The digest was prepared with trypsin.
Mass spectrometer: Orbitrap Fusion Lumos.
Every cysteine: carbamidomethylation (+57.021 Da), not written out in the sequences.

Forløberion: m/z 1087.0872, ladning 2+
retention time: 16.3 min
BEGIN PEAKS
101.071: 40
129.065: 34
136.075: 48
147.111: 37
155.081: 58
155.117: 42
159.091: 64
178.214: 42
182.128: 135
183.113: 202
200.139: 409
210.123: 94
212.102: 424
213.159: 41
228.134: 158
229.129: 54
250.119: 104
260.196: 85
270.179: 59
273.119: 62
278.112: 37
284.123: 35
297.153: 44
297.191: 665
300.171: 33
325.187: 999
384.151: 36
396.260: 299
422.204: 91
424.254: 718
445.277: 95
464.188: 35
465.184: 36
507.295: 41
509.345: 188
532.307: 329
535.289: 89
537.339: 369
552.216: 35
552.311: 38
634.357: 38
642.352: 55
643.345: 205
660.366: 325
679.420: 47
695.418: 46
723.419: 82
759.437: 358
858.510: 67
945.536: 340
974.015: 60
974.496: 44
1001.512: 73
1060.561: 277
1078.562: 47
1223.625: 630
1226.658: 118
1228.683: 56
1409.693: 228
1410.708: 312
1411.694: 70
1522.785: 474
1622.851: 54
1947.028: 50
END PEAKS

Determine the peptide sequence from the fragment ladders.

The precursor at m/z 1087.0872 with charge 2+ has a neutral mass of 2172.160 Da.

y fragments, read from the C-terminus, starting with one water and one proton (19.018):
y1 147.111: +128.093 = K
y2 260.196: +113.085 = L/I
y4 445.277: +185.081 = a gap consistent with A + N, or G + Q
y5 532.307: +87.030 = S
y6 660.366: +128.059 = Q
y7 759.437: +99.071 = V
y8 858.510: +99.073 = V
y9 945.536: +87.026 = S
y10 1060.561: +115.025 = D
y11 1223.625: +163.064 = Y
y12 1409.693: +186.068 = W
y13 1522.785: +113.092 = L/I
From the final y ion to the full peptide (MH+): 650.38 = an unresolved gap

b-ion ladder, read starting at the N-terminus, from a single proton (1.007):
b2 228.134: +227.127 = a gap consistent with A + R, or L/I + N, or Q + V
b3 325.187: +97.053 = P
b 552.311: +227.124 = a gap consistent with A + R, or L/I + N, or Q + V

From b 552.311, y 1522.785 and the neutral mass: 99.08 = V

Sequence with mass gaps: <gap 227.127>P<gap 227.124>VLWYDSVVQS<gap 185.081>LK. Leu and Ile weigh the same, so both are written L.

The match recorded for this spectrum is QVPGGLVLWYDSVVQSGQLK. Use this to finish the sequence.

227.127 = QV (calculated 227.127)
227.124 = GGL (calculated 227.127)
185.081 = GQ (calculated 185.080)
Its calculated mass is 2172.158 Da, and the precursor gives 2172.160.

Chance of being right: 99%
Ion assignments:
y(1)	147.111
y(2)	260.196
y(4)	445.277
y(5)	532.307
y(6)	660.366
y(7)	759.437
y(8)	858.510
y(9)	945.536
y(10)	1060.561
y(11)	1223.625
y(12)	1409.693
y(13)	1522.785
b(2)	228.134
b(3)	325.187
b(6)	552.311
y(6)-18	642.352
y(6)-17	643.345
b(2)-18	210.123
b(5)-17	422.204
b(6)-17	535.289
b(7)-17	634.357
a(1)	101.071
a(2)	200.139
a(3)	297.191
precursor-17(2+)	1078.562
internal PG	155.081
internal PGG	212.102
internal LV	213.159
internal GLV	270.179
internal QSG	273.119
internal LW	300.171
internal PGGLV	424.254
internal PGGLVL	537.339
Y immonium	136.075
W immonium	159.091
y(12)+i	1410.708